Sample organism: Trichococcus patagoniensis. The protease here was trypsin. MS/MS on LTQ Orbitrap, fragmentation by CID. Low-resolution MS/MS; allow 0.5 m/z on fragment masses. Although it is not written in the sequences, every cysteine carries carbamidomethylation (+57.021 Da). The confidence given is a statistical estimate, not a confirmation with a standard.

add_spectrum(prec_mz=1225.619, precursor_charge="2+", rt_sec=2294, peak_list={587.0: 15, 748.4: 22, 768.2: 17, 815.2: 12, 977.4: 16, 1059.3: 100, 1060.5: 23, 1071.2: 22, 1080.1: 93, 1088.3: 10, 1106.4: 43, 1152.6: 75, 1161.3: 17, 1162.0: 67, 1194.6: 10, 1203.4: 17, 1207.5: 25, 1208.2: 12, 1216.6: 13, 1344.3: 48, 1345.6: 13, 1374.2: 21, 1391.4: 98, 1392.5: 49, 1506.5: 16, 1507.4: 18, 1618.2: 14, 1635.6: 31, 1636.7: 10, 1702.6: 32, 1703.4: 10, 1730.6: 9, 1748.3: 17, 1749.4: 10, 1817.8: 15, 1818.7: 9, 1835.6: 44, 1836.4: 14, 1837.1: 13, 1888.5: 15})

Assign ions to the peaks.
y6 = 748.4; y8 = 977.4; y9 = 1106.4; y12 = 1391.4; y13 = 1506.5; y14 = 1635.6; y16 = 1835.6; y19^2+ = 1080.1; y20^2+ = 1162.0; b7 = 815.2; b9 = 1059.3; b12 = 1344.3; b15 = 1702.6; y10-H2O = 1203.4; y15-H2O = 1730.6; y16-H2O = 1817.8; a5 = 587.0; y9-H2O or b19^2+ = 1088.3; b20^2+ or y20-H2O^2+ = 1152.6; precursor-H2O^2+ = 1216.6; b9 M+1 = 1060.5; y12 M+1 = 1392.5; y13 M+1 = 1507.4; y14 M+1 = 1636.7; b15 M+1 = 1703.4; y16-H2O M+1 = 1818.7; y16 M+1 = 1836.4

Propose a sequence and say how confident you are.
1) KYPIISIEDGLDENDWEGTKK	confident

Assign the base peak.
m/z 1059.3 is labelled b9, which refers to the first 9 residues (KYPIISIED), charge 1+.

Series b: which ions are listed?
b7, b9, b12 and b15.